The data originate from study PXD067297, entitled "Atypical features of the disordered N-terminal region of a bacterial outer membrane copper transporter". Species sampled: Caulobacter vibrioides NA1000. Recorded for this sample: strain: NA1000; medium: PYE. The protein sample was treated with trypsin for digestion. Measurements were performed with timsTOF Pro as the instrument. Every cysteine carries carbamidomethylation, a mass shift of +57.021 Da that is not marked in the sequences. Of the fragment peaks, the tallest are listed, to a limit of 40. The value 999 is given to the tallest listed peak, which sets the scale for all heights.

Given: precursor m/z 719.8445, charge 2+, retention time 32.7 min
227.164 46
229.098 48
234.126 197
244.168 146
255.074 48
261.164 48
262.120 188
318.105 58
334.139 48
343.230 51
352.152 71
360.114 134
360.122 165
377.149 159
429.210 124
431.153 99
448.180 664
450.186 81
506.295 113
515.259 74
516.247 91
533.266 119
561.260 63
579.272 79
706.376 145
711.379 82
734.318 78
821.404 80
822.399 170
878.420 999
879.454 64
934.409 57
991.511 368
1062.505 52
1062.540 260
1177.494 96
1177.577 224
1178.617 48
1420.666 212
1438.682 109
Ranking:
1) NFDAIGDEAYVPK (confidence 99%)
Modified residues: none; Chemical formula: C65H95N15O22; Monoisotopic mass: 1437.6776 Da; Matched intensity: 70%; Bonds covered: 9 of 12; Taxon: Caulobacter vibrioides
Matched peaks:
227.164 46 unknown
229.098 48 unknown
234.126 197 a2
244.168 146 y2
255.074 48 unknown
261.164 48 unknown
262.120 188 b2
318.105 58 unknown
334.139 48 int FDA
343.230 51 y3
352.152 71 unknown
360.114 134 unknown
360.122 165 b3-NH3
377.149 159 b3
429.210 124 unknown
431.153 99 b4-NH3
448.180 664 b4
450.186 81 unknown
506.295 113 y4
515.259 74 unknown
516.247 91 unknown
533.266 119 unknown
561.260 63 b5
579.272 79 unknown
706.376 145 y6
711.379 82 unknown
734.318 78 unknown
821.404 80 y7
822.399 170 unknown
878.420 999 y8
879.454 64 unknown
934.409 57 unknown
991.511 368 y9
1062.505 52 unknown
1062.540 260 y10
1177.494 96 b11-H2O
1177.577 224 y11
1178.617 48 unknown
1420.666 212 unknown
1438.682 109 prec